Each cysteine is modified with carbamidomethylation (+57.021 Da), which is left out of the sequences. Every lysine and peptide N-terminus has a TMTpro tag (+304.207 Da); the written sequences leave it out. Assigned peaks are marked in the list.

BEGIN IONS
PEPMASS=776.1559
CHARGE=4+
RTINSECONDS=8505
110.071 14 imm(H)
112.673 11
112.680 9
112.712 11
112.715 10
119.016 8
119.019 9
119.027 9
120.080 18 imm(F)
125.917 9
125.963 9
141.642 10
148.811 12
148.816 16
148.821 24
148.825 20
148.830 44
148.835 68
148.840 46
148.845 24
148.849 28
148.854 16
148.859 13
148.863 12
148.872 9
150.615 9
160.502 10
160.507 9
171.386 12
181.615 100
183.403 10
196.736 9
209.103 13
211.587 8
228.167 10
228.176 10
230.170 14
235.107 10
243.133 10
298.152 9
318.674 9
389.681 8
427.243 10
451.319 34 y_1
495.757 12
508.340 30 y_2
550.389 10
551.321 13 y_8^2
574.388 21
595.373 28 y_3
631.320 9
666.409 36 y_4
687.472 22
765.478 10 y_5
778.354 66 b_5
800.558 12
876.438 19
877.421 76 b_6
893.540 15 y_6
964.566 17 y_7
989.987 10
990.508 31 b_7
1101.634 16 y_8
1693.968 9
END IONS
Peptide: DGN[+0.9840]GEVLLEEFSEYIHAQVASGK, 0.90
Chemical formula: C125[13C]14H215N29[15N]4O46
Calculated mass: 3100.5850 Da
Error: +3.1 ppm
Explained intensity: 33%
Backbone bonds with an ion: 11 of 22
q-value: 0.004
Precursor neutral mass: 3100.594 Da
Order taken from the database: D1-E5, L8-I15

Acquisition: Organism of origin: Homo sapiens. enzyme=trypsin. MS/MS on Orbitrap Eclipse, fragmentation by HCD.